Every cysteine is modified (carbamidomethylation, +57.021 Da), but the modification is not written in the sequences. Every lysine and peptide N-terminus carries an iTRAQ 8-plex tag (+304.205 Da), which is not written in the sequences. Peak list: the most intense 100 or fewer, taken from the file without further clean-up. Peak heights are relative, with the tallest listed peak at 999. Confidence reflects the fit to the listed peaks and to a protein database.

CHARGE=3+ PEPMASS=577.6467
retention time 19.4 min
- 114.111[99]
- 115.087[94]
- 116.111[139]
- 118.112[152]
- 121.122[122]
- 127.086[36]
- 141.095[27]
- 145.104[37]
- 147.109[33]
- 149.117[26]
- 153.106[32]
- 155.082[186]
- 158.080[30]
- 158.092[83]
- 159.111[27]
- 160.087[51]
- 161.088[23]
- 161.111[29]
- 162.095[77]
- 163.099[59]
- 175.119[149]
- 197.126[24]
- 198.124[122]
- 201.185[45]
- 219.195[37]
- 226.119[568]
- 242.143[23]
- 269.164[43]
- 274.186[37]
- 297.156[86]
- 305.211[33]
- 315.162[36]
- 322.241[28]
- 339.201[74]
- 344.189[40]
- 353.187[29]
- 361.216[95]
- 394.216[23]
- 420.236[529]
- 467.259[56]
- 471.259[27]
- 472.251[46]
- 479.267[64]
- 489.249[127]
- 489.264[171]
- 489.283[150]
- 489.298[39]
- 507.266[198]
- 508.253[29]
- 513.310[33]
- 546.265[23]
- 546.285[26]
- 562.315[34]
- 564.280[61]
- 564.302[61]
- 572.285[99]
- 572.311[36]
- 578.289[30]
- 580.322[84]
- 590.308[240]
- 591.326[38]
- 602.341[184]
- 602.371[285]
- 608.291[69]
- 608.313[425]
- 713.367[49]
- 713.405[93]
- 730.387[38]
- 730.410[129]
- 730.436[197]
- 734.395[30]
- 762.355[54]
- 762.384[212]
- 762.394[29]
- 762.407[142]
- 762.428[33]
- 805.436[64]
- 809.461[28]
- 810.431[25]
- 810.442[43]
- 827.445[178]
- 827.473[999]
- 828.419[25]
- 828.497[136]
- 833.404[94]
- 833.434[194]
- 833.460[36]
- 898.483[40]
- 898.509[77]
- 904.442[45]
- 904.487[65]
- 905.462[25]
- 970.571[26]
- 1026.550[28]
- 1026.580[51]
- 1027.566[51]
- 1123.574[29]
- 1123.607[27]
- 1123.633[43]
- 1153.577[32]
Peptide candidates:
  DSTPGAAPQIQSVR: 0.99
Calculated mass: 1729.9266 Da; Mass error: -4.8 ppm; Share of listed intensity explained: 64%; Species: Felis catus; Residues whose order the peaks leave open: none
Fragment ions:
tag reporter	114.111
tag reporter	116.111
tag reporter	118.112
tag reporter	121.122
internal PG-CO	127.086
internal PG	155.082
y1-NH3	158.092
y1	175.119
internal PQ-CO	198.124
internal PQ	226.119
y2	274.186
internal APQ	297.156
whole tag	305.211
internal PQI	339.201
y3-NH3	344.189
y3	361.216
b1	420.236
internal PQIQ	467.259
y4-H2O	471.259
y4-NH3	472.251
b2-H2O	489.264
y4	489.283
b2	507.266
y11(2+)	562.315
a3	580.322
b3-H2O	590.308
y5	602.371
b3	608.313
y6-NH3	713.405
y6	730.410
a5	734.395
b5	762.394
a6	805.436
y7-H2O	809.461
y7-NH3	810.442
y7	827.473
b6	833.434
y8	898.509
y10	1026.580
y11	1123.633

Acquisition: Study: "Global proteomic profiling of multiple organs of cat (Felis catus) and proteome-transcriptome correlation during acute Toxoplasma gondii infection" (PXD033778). The sample analysed here came from Felis catus. Experimental condition: time: 7 days post-infection. The protease here was trypsin. Analysis was carried out on TripleTOF 5600.